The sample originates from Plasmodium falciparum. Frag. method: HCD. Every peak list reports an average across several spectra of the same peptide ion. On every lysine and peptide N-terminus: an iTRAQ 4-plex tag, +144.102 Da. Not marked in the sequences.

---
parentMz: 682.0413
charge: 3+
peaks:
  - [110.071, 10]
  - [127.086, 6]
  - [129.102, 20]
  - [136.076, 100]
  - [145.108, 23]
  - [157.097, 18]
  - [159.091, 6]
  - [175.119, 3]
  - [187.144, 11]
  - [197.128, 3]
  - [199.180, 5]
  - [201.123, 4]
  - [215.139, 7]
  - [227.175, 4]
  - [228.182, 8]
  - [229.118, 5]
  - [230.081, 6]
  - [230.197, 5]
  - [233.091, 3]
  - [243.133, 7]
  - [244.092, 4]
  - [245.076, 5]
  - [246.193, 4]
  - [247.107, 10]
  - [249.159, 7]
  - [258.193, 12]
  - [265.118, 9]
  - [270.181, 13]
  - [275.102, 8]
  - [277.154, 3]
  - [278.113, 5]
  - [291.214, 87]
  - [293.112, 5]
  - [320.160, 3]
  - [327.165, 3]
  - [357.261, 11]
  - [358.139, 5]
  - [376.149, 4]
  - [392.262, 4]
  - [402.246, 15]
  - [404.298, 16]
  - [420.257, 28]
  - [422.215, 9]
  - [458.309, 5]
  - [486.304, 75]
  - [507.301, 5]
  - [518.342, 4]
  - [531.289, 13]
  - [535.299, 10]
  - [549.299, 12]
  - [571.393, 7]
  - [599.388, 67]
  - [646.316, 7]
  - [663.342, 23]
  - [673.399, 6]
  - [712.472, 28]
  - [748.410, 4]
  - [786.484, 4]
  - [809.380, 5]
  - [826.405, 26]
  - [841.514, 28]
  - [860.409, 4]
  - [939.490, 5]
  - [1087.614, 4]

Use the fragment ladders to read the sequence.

The precursor ion (m/z 682.0413, charge 3+) has a neutral mass of 2043.102 Da.

y series read C-terminus first; origin at water plus a proton (19.018):
y1 291.214: +272.196 = K(+144.10)
y2 420.257: +129.043 = E
y3 549.299: +129.042 = E
y4 663.342: +114.043 = N
y5 826.405: +163.063 = Y
y6 939.490: +113.085 = L/I
End of the y ladder to MH+: 1104.62 = a gap (residues unknown)

b ions: N-terminus first, starting mass one proton (1.007):
b1 258.193: +257.186 = L/I with the terminal +144.10
b2 357.261: +99.068 = V
b3 486.304: +129.043 = E
b4 599.388: +113.084 = L/I
b5 712.472: +113.084 = L/I
b6 841.514: +129.042 = E

Across the two ladders, b 841.514 to the complement of y 939.490: 264.11 = a gap that may be T + Y (this step gives no order)

These steps get as far as LVELLE<264.11>LYNEEK, leaving the gaps open. Each L may be isoleucine.

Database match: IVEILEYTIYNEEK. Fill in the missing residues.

264.11 Da is YT, whose residues add up to 264.111.
Whole peptide: calculated 2043.102 Da, measured 2043.102.

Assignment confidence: almost certain, 99%
Peak identities: immonium Y (136.076), cleaved tag (145.108), int TI-CO (187.144), int TI-H2O (197.128), int IL-CO (199.180), int VE-CO (201.123), int TI (215.139), int IL (227.175), int VE (229.118), a1 (230.197), int EI (243.133), int NE (244.092), int YT-H2O (247.107), int IY-CO (249.159), b1 (258.193), int YT (265.118), int EY-H2O (275.102), int IY (277.154), int YN (278.113), y1 (291.214), int EY (293.112), b2 (357.261), y2-H2O (402.246), y2 (420.257), a3 (458.309), b3 (486.304), y3-H2O (531.289), y3 (549.299), a4 (571.393), b4 (599.388), y4-NH3 (646.316), y4 (663.342), b5 (712.472), y5-NH3 (809.380), y5 (826.405), b6 (841.514), y6 (939.490), b8-H2O (1087.614)